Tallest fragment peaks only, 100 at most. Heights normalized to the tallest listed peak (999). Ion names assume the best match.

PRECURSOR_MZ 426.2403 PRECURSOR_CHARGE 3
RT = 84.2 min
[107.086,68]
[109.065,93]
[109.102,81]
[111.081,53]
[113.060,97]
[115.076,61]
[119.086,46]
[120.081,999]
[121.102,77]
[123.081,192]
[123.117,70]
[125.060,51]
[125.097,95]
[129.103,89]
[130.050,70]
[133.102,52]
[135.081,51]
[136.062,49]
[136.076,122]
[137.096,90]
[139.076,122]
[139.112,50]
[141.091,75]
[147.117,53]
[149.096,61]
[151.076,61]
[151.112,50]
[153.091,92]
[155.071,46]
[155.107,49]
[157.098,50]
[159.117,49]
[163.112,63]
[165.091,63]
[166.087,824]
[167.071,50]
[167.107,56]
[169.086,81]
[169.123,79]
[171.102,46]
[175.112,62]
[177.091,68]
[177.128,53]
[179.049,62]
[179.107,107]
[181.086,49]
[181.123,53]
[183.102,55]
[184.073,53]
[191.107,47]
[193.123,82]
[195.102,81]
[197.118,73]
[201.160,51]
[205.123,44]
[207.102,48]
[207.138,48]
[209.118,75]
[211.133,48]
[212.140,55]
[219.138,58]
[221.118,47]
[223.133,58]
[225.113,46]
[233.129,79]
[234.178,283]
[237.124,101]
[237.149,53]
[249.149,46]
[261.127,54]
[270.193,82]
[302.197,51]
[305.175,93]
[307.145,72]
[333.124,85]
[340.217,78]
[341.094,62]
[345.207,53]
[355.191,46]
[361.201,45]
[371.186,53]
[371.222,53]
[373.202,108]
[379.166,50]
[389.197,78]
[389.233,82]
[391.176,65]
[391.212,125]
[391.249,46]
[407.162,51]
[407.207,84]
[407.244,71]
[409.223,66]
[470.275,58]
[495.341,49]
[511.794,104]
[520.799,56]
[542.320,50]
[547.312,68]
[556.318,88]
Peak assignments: [(166.087, "y1"), (237.124, "y2"), (270.193, "b2"), (495.341, "b4"), (340.217, "b6²⁺"), (470.275, "b8²⁺"), (520.799, "b9²⁺"), (556.318, "b10²⁺"), (511.794, "b9-H2O²⁺"), (547.312, "b10-H2O²⁺"), (120.081, "imm(F)"), (136.076, "imm(Y)")]
Matches: {"RLPKSPPYTAF": "98%"}
Modified residues: none | Elemental formula: C61H93N15O15 | Calculated monoisotopic mass: 1275.6976 Da | Precursor mass error: +1.2 ppm | Share of listed intensity explained: 30% | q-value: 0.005 | Measured neutral mass: 1275.699 Da

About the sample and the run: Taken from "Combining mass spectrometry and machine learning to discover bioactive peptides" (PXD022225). Sample origin: Mus musculus. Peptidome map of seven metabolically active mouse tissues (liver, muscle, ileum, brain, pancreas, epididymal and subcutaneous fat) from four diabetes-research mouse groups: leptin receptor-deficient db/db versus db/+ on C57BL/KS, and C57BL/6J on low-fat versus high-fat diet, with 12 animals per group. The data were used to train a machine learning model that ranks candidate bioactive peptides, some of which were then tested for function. The experiment did not involve protease digestion of the sample. Peptide fragmentation: HCD.